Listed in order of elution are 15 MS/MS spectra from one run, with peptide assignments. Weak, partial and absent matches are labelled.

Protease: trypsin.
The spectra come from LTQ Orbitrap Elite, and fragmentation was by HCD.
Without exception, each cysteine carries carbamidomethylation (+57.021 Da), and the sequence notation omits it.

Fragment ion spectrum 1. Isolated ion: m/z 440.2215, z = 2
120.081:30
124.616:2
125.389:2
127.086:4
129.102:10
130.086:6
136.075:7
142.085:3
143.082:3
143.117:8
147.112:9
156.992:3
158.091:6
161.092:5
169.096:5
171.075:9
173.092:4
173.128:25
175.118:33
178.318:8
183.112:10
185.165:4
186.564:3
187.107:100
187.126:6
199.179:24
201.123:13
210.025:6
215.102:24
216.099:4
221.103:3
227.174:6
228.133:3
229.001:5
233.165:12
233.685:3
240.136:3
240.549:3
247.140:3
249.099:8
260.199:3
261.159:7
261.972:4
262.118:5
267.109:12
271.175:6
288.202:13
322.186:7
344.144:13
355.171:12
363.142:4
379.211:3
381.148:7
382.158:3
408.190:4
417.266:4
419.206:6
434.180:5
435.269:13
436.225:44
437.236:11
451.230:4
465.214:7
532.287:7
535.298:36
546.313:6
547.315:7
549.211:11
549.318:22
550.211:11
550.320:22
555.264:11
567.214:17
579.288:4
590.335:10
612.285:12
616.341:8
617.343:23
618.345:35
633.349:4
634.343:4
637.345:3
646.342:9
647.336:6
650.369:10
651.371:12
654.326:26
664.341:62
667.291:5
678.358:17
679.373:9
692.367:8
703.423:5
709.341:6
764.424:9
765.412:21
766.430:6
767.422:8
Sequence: DVEVGGFR via the M+1 peak [0.99]
Ion assignments:
mz,ion
120.081,immonium F
158.091,y1-NH3
175.118,y1
187.107,a2
215.102,b2
262.118,int. GGF
322.186,y2
344.144,b3
379.211,y3
419.206,y4-NH3
436.225,y4
535.298,y5
664.341,y6

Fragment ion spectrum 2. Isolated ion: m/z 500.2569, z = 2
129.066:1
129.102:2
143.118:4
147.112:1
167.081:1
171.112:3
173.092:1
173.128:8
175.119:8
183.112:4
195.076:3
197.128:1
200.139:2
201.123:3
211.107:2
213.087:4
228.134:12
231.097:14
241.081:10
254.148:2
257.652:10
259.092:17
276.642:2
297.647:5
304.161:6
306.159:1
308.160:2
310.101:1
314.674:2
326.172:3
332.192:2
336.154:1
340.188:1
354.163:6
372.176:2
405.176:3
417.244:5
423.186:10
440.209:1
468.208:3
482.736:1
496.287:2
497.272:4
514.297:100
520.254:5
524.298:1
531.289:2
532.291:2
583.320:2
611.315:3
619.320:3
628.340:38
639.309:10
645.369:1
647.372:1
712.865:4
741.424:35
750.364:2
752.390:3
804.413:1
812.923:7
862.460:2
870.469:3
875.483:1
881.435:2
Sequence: EELNPLER [0.99]
Ion assignments:
mz,ion
175.119,y1
200.139,int. LN-CO
228.134,int. LN
231.097,a2
241.081,b2-H2O
257.652,y4²⁺
259.092,b2
304.161,y2
306.159,y5-NH3²⁺
314.674,y5²⁺
340.188,int. PLE
354.163,b3-H2O
372.176,b3
417.244,y3
468.208,b4-H2O
496.287,y4-H2O
497.272,y4-NH3
514.297,y4
611.315,y5-NH3
628.340,y5
741.424,y6
870.469,y7

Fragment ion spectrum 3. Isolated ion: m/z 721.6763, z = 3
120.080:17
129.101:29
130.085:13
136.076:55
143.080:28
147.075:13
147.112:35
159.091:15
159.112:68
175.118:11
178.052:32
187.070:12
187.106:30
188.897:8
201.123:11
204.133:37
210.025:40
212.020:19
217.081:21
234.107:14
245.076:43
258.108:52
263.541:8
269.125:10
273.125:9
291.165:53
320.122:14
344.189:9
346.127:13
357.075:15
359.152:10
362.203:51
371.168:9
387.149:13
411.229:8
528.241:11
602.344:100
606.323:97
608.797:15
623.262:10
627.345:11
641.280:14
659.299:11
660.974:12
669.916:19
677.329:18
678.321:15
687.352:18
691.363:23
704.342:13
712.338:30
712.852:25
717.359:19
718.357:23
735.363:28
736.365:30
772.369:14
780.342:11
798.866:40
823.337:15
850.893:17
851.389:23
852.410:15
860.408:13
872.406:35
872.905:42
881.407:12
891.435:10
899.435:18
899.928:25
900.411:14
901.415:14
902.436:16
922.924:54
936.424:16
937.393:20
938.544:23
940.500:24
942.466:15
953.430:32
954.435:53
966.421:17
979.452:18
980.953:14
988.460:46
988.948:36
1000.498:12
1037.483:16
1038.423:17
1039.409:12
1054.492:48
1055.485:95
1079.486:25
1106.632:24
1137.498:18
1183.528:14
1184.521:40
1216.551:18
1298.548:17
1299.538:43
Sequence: SVMTFGVSHHLDASGSDTWK via the M+1 peak [0.90]
Ion assignments:
mz,ion
120.080,immonium F
129.101,y1-H2O
130.085,y1-NH3
147.112,y1
159.091,immonium W
159.112,a2
187.106,b2
659.299,y18³⁺
704.342,b7-H2O
780.342,y7
798.866,y15²⁺
851.389,y8
872.406,y16²⁺
872.905,y16²⁺ 13C
922.924,y17²⁺
966.421,y9
979.452,y18-H2O²⁺
988.460,y18²⁺
1079.486,y10
1216.551,y11

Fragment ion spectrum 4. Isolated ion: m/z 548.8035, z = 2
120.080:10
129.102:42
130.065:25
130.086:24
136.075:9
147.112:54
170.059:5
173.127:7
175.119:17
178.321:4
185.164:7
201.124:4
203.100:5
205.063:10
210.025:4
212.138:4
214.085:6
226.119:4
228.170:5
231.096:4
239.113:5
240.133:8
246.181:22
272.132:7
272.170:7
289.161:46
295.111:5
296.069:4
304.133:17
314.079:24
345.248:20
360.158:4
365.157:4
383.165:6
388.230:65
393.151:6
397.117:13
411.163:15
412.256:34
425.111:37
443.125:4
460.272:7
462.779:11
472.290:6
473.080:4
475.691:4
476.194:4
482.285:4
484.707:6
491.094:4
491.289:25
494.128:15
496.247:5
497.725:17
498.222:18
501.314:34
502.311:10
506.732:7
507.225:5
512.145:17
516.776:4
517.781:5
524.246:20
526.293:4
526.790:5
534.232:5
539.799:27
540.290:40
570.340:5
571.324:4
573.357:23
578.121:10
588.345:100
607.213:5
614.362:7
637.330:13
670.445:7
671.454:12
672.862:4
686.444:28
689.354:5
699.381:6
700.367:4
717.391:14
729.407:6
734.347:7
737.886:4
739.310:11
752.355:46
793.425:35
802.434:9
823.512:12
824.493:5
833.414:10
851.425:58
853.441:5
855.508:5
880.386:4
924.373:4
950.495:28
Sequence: N[+0.9840]GTHILDVVK [0.99]
Ion assignments:
mz,ion
129.102,y1-H2O
130.086,y1-NH3
147.112,y1
228.170,y2-H2O
246.181,y2
345.248,y3
383.165,a4
393.151,b4-H2O
411.163,b4
412.256,y7²⁺
460.272,y4
462.779,y8²⁺
482.285,y9-H2O²⁺
491.289,y9²⁺
496.247,a5
507.225,b5-NH3
524.246,b5
539.799,precursor-H2O²⁺
540.290,precursor-NH3²⁺
573.357,y5
637.330,b6
686.444,y6
734.347,b7-H2O
752.355,b7
823.512,y7
833.414,b8-H2O
851.425,b8
950.495,b9

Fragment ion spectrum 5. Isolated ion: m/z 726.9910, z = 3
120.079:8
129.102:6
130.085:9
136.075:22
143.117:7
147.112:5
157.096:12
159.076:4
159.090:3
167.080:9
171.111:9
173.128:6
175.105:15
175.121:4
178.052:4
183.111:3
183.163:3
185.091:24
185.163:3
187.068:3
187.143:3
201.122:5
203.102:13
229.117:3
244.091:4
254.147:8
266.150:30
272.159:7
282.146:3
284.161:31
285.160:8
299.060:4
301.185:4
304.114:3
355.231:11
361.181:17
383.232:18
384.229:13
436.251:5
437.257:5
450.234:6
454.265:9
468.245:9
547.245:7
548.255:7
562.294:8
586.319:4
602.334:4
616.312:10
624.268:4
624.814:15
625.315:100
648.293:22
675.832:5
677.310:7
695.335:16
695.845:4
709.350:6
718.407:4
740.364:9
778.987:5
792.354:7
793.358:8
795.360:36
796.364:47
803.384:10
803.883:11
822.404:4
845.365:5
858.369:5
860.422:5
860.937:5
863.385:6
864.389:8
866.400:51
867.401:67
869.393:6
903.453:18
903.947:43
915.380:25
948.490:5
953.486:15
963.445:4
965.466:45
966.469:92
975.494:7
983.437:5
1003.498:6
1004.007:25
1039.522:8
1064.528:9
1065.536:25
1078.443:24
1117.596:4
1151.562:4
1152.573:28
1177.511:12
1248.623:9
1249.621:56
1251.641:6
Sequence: SDTLGAGDQGVVYGYACSETK via the M+1 peak [0.80]
Ion assignments:
mz,ion
129.102,y1-H2O
130.085,y1-NH3
136.075,immonium Y
147.112,y1
304.114,b3
624.268,y5
845.365,b9
858.369,y7
915.380,y8
983.437,b11-H2O
1078.443,y9
1177.511,y10

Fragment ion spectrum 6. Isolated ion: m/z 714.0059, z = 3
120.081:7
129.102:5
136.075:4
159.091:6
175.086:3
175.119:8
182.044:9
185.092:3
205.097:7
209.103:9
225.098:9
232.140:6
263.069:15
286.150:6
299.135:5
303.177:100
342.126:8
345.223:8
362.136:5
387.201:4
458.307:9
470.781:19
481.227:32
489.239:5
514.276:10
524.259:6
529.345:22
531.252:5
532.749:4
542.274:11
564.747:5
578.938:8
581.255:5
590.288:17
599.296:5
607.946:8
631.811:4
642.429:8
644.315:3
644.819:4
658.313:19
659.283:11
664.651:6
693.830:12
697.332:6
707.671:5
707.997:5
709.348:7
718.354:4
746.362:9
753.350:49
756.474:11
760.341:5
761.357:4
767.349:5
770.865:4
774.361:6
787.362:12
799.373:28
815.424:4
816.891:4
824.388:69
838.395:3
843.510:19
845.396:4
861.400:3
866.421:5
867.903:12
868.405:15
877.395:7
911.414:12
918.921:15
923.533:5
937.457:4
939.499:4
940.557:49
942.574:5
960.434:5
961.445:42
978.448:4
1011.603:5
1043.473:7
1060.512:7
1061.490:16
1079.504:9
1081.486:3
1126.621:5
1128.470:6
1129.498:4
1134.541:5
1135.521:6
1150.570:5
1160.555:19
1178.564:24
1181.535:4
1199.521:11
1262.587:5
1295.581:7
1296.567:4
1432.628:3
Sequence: FGISHGFMTTVHAYTADQR via the M+1 peak [0.99]
Ion assignments:
mz,ion
120.081,immonium F
136.075,immonium Y
175.119,y1
205.097,b2
209.103,int. HA
225.098,int. SH
286.150,y2-NH3
303.177,y2
387.201,b4-H2O
481.227,y8²⁺
489.239,y4
514.276,a5
524.259,b5-H2O
531.252,b10-H2O²⁺
542.274,b5
590.288,y5
599.296,b6
607.946,y16³⁺
631.811,y11²⁺
658.313,b12²⁺
664.651,y18³⁺
693.830,b13²⁺
697.332,y12²⁺
707.671,precursor-H2O³⁺
707.997,precursor-NH3³⁺
746.362,b7
753.350,y6
770.865,y13²⁺
799.373,y14²⁺
816.891,b15-H2O²⁺
824.388,y7
861.400,b16²⁺
867.903,y15²⁺
868.405,y15²⁺ 13C
877.395,b8
911.414,y16²⁺
918.921,b17²⁺
960.434,b9-H2O
961.445,y8
978.448,b9
1060.512,y9
1061.490,b10-H2O
1079.504,b10
1150.570,a11
1160.555,b11-H2O
1178.564,b11

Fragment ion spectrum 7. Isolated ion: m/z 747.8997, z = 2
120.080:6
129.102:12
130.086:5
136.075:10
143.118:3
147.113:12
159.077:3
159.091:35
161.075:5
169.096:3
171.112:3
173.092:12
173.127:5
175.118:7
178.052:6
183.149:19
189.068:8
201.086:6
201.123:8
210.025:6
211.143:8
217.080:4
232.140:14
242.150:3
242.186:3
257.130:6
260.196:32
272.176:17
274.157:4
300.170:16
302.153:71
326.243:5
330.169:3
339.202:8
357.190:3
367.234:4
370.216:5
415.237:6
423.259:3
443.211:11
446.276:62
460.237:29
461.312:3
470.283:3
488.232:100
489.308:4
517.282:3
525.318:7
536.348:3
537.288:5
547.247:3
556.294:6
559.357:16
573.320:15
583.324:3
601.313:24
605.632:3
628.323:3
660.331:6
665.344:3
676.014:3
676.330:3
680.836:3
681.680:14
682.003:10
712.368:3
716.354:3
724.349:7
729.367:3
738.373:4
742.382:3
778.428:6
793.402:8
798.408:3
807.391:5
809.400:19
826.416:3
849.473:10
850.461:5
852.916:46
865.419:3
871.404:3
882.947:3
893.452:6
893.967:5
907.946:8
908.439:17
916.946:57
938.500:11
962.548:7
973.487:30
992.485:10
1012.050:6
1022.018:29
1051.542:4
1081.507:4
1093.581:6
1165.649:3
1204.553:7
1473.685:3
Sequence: SELAMLAIQGPHAR via the M+1 peak [0.55]
Ion assignments:
mz,ion
175.118,y1
217.080,b2
330.169,b3
537.288,y5
660.331,b13²⁺
665.344,y6
716.354,b7
778.428,y7
849.473,y8
962.548,y9
1093.581,y10

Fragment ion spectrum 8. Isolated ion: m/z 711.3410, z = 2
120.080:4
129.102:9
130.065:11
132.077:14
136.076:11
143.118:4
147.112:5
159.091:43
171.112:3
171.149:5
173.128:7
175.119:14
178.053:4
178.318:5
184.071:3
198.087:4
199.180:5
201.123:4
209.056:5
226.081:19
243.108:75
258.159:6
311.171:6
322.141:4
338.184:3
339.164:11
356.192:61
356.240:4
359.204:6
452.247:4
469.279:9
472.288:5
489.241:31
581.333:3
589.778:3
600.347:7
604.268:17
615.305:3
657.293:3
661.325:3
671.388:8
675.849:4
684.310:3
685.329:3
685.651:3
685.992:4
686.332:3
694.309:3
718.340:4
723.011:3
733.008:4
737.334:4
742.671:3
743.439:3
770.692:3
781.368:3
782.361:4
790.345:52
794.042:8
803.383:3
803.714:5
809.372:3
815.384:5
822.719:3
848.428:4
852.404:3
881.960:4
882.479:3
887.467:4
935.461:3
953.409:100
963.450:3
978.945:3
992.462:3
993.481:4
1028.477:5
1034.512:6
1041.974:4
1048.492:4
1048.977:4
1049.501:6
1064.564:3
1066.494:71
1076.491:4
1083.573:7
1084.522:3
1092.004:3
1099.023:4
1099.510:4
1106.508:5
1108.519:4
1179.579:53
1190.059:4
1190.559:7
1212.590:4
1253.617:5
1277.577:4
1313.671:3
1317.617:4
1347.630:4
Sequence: NQLLYWN[+0.9840]GQER [0.99]
Ion assignments:
mz,ion
136.076,immonium Y
159.091,immonium W
175.119,y1
226.081,b2-NH3
243.108,b2
338.184,b3-H2O
339.164,b3-NH3
356.192,b3
452.247,b4-NH3
469.279,b4
489.241,y4
604.268,y5
790.345,y6
953.409,y7
1048.492,y8-H2O
1066.494,y8
1179.579,y9

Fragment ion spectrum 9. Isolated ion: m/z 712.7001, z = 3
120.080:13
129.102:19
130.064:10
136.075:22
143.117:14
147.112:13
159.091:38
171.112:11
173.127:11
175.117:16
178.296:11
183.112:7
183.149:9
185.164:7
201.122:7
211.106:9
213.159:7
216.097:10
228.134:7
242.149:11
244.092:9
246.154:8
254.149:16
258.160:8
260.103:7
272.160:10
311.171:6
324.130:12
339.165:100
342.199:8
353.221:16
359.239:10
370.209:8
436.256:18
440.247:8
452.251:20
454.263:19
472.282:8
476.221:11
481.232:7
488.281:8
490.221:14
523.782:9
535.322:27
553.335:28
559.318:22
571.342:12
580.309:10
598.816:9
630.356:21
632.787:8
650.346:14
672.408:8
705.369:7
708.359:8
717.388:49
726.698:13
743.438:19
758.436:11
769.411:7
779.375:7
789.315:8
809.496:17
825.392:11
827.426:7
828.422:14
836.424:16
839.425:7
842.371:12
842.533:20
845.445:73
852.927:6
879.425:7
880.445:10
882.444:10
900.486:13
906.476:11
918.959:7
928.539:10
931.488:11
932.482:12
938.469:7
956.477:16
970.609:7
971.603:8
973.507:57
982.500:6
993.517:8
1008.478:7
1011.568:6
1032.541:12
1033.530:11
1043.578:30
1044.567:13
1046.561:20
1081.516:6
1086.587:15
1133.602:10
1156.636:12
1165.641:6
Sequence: ADHYLNQHIDGLAAEVAGIK via the M+1 peak [0.90]
Ion assignments:
mz,ion
129.102,y1-H2O
136.075,immonium Y
147.112,y1
324.130,b3
490.221,b8²⁺
632.787,b11²⁺
650.346,y18³⁺
758.436,y8
842.371,b7
906.476,y17²⁺
928.539,y10
938.469,b18²⁺
1032.541,y19²⁺
1043.578,y11
1156.636,y12

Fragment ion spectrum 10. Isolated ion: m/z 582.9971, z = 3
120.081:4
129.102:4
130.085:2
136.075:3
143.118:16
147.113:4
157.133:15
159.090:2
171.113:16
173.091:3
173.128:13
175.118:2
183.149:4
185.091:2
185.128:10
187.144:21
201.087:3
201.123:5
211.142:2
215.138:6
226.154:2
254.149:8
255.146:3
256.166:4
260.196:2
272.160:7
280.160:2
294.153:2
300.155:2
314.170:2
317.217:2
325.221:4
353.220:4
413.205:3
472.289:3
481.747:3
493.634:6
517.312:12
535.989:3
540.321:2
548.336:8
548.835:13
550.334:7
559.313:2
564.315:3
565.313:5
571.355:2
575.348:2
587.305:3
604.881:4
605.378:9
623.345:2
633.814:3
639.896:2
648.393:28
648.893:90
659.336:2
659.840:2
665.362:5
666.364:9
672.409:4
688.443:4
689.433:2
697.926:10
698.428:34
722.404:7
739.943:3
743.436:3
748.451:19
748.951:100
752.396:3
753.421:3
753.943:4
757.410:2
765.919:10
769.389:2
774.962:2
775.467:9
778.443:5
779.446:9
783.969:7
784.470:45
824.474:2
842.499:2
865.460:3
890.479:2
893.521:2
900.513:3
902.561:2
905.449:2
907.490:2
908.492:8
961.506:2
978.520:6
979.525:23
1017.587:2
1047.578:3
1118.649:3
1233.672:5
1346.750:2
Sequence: TISPLDTDTIINSVKK via the M+2 peak [0.90]
Ion assignments:
mz,ion
129.102,y1-H2O
130.085,y1-NH3
147.113,y1
187.144,a2
215.138,b2
575.348,y5
665.362,y12-NH3²⁺
688.443,y6
722.404,y13²⁺
757.410,y14-NH3²⁺
765.919,y14²⁺
902.561,y8
1017.587,y9
1118.649,y10
1233.672,y11
1346.750,y12

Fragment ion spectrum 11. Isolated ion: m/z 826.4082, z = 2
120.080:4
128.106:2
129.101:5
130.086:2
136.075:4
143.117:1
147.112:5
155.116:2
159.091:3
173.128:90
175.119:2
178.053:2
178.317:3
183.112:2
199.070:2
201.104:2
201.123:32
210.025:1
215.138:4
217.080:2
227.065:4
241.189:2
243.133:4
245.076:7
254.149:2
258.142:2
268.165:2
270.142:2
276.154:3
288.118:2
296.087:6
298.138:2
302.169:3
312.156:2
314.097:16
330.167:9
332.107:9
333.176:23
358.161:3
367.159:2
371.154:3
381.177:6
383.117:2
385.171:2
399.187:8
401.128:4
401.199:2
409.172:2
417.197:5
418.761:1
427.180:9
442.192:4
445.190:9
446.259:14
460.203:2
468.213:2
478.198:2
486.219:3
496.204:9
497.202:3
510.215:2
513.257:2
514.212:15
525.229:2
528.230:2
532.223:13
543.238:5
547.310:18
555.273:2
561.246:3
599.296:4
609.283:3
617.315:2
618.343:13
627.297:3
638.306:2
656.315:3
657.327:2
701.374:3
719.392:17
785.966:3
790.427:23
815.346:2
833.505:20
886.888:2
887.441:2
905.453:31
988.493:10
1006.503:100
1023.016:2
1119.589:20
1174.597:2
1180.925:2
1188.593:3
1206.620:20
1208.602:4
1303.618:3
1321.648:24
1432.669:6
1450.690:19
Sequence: SIEDSITDATATIGEK via the M+1 peak [0.99]
Ion assignments:
mz,ion
129.101,y1-H2O
130.086,y1-NH3
147.112,y1
173.128,a2
183.112,b2-H2O
199.070,int. TD-H2O
201.123,b2
215.138,int. IT
217.080,int. TD
227.065,int. ED-H2O
243.133,int. IE
245.076,int. ED
258.142,y2-H2O
276.154,y2
288.118,int. TDA
302.169,a3
312.156,b3-H2O
314.097,int. EDS-H2O
330.167,b3
332.107,int. EDS
333.176,y3
358.161,int. IED
401.199,int. ITDA
417.197,a4
427.180,b4-H2O
445.190,b4
446.259,y4
514.212,b5-H2O
532.223,b5
547.310,y5
618.343,y6
627.297,b6-H2O
701.374,y7-H2O
719.392,y7
790.427,y8
887.441,y9-H2O
905.453,y9
988.493,y10-H2O
1006.503,y10
1119.589,y11
1206.620,y12
1321.648,y13
1432.669,y14-H2O
1450.690,y14

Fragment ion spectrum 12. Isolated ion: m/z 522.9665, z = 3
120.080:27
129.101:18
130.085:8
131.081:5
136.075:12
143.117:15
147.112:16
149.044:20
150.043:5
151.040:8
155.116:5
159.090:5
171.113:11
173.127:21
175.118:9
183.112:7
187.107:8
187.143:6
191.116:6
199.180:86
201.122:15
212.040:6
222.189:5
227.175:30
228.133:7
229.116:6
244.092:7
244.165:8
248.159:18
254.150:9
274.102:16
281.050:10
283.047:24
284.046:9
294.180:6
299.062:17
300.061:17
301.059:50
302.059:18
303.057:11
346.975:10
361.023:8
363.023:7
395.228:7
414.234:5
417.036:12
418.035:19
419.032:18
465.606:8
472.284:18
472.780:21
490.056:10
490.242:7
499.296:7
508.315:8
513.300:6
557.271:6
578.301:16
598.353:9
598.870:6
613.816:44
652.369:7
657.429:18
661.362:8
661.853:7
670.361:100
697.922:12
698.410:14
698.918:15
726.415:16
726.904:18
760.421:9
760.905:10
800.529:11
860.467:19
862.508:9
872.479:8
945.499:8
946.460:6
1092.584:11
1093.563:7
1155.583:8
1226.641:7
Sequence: LIIATGRPWYFTK via the M+1 peak [0.99]
Ion assignments:
mz,ion
120.080,immonium F
129.101,y1-H2O
130.085,y1-NH3
136.075,immonium Y
147.112,y1
159.090,immonium W
199.180,a2
227.175,b2
248.159,y2
395.228,y3
578.301,y9²⁺
613.816,y10²⁺
661.362,y11-H2O²⁺
661.853,y11-NH3²⁺
670.361,y11²⁺
726.904,y12²⁺
1155.583,y9
1226.641,y10

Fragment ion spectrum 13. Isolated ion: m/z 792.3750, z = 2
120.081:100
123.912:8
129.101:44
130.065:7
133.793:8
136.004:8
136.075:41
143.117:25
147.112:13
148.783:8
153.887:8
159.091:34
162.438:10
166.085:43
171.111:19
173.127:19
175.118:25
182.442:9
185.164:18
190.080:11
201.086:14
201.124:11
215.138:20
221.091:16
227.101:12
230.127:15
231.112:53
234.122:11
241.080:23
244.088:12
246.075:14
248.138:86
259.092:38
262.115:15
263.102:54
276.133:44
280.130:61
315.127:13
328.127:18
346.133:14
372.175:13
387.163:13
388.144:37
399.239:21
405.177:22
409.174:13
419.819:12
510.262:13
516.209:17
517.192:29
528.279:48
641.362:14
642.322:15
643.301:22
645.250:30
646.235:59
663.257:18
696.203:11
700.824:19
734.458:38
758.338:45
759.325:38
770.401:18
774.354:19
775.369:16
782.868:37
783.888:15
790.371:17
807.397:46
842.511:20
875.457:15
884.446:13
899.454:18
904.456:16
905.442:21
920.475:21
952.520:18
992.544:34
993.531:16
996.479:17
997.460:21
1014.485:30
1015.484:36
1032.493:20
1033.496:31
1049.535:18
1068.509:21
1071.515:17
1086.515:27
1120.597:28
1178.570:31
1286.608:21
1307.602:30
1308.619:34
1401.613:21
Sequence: QFEEEIKQAAENF via the M+1 peak [0.99]
Ion assignments:
mz,ion
120.081,immonium F
166.085,y1
201.086,int. AE
241.080,int. EE-H2O
248.138,a2
259.092,int. EE
262.115,y2-H2O
263.102,y2-NH3
276.133,b2
280.130,y2
315.127,int. AEN
372.175,int. EEI
387.163,b3-H2O
388.144,b3-NH3
405.177,b3
409.174,y3
516.209,b4-H2O
517.192,b4-NH3
643.301,b11-H2O²⁺
645.250,b5-H2O
646.235,b5-NH3
663.257,b5
700.824,b12-NH3²⁺
758.338,b6-H2O
759.325,b6-NH3
782.868,precursor-H2O²⁺
790.371,y7-NH3
807.397,y7
904.456,b7
920.475,y8
1014.485,b8-H2O
1015.484,b8-NH3
1032.493,b8
1033.496,b8 13C
1049.535,y9
1086.515,b9-NH3
1178.570,y10
1286.608,b11-NH3
1307.602,y11

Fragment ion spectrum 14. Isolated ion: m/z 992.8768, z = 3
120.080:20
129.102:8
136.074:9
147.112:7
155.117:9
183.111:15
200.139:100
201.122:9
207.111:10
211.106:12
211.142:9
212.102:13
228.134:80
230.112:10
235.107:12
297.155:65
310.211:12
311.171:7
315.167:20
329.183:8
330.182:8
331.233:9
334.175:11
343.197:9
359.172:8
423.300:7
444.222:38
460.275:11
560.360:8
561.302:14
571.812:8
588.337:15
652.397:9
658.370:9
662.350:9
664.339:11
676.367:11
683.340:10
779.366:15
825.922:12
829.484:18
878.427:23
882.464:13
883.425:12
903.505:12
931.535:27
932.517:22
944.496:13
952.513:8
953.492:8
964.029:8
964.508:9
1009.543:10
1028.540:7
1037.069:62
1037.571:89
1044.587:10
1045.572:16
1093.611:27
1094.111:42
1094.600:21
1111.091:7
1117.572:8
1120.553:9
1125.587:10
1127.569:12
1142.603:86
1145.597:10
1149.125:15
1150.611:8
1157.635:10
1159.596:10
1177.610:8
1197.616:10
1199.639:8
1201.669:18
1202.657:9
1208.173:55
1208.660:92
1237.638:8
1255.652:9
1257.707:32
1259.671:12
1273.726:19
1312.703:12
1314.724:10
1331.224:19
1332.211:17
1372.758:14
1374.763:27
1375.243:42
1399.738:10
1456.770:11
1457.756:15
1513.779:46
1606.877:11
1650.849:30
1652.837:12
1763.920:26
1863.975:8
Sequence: NLSFVTQLPLVLHGGSGIPTDQIQEAIK via the M+1 peak [0.99]
Ion assignments:
mz,ion
120.080,immonium F
129.102,y1-H2O
147.112,y1
183.111,int. LS-H2O
200.139,a2
201.122,int. LS
207.111,int. SF-CO
211.106,b2-NH3
211.142,int. LP
212.102,int. TQ-H2O
228.134,b2
230.112,int. TQ
235.107,int. SF
297.155,b3-H2O
310.211,int. PLV
311.171,int. VTQ-H2O
315.167,b3
329.183,int. VTQ
331.233,y3
334.175,int. SFV
343.197,int. TQL
444.222,b4-H2O
460.275,y4
561.302,b5
571.812,y10²⁺
588.337,y5
662.350,b6
683.340,int. PTDQIQ
825.922,y16²⁺
829.484,y7
882.464,y17²⁺
903.505,b8
944.496,y8
1028.540,y9-NH3
1037.069,y20²⁺
1037.571,y20²⁺ 13C
1045.572,y9
1093.611,y21²⁺
1094.111,y21²⁺ 13C
1125.587,y10-NH3
1142.603,y10
1149.125,y22-NH3²⁺
1157.635,y22²⁺
1199.639,y23-NH3²⁺
1208.173,y23²⁺
1257.707,y24²⁺
1312.703,y12
1331.224,y25²⁺
1374.763,y26²⁺
1399.738,y13
1456.770,y14
1513.779,y15
1650.849,y16
1763.920,y17

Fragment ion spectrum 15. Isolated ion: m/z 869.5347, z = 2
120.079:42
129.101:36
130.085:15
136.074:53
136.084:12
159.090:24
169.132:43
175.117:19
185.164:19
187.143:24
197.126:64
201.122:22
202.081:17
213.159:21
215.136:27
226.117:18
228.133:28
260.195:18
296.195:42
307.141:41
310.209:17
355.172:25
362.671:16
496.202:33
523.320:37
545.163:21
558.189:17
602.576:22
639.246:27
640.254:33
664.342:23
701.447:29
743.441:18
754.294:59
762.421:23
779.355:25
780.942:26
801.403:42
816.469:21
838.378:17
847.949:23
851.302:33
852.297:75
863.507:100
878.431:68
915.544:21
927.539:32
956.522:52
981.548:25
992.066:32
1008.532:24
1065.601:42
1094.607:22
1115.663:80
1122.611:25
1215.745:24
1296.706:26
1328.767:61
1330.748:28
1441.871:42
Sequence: VPVINVSLVDLTVQLK via the M+1 peak [0.90]
Ion assignments:
mz,ion
129.101,y1-H2O
130.085,y1-NH3
169.132,a2
197.126,b2
260.195,y2
296.195,b3
310.209,int. PVI
523.320,b5
701.447,y6
816.469,y7
915.544,y8
1115.663,y10
1328.767,y12
1441.871,y13